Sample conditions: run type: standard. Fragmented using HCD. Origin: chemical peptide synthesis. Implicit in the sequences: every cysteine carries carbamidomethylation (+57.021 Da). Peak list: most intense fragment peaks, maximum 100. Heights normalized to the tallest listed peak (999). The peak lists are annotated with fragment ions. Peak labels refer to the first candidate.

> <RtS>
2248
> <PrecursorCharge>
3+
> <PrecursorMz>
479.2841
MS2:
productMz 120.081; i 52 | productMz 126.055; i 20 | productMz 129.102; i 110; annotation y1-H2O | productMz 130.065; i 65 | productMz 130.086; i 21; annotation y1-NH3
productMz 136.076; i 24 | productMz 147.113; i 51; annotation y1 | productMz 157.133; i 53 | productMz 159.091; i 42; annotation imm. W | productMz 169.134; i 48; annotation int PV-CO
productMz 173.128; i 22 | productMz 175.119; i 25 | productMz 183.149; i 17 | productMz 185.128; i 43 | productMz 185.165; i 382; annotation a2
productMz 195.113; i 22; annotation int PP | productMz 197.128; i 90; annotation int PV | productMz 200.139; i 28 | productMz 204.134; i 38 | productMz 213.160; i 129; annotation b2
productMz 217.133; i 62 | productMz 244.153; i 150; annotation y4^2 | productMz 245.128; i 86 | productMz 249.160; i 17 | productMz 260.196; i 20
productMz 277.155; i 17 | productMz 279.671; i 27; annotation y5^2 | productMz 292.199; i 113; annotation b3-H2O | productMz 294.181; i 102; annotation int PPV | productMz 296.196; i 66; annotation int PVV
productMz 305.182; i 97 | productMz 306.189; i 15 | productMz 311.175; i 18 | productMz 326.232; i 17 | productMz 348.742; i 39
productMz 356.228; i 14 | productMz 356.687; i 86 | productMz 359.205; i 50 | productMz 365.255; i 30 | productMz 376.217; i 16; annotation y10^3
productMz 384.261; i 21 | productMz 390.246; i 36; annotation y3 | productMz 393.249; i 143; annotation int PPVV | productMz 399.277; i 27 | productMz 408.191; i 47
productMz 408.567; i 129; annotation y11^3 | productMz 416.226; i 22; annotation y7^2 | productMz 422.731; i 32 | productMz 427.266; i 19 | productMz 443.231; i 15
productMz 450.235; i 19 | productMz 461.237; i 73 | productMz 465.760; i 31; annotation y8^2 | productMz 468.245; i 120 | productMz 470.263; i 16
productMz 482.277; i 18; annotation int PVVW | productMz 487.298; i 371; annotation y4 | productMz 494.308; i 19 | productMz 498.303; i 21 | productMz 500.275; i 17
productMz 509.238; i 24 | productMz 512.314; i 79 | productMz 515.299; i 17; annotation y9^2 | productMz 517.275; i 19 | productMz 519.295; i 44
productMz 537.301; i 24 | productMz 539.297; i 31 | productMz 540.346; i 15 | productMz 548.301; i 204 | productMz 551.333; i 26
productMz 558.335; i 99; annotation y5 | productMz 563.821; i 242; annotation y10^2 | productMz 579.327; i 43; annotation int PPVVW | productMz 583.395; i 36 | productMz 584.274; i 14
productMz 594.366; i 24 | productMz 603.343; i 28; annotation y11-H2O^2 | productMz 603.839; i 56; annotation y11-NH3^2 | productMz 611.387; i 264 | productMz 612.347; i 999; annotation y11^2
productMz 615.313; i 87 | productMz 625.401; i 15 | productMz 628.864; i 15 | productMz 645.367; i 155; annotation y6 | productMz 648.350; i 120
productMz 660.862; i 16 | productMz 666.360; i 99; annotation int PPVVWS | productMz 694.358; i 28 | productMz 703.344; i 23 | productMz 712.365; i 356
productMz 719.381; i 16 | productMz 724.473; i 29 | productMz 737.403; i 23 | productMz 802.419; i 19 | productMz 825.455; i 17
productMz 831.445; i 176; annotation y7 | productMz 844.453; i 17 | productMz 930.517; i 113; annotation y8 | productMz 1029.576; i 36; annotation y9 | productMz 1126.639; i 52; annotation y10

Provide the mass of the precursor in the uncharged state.
Using (m/z − 1.00728) × 3, the mass is 1434.830 Da.

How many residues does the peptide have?
The peptide is 13 residues long.

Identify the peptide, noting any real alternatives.
VLPPVVWSAPSRK
Confidence in the match: very high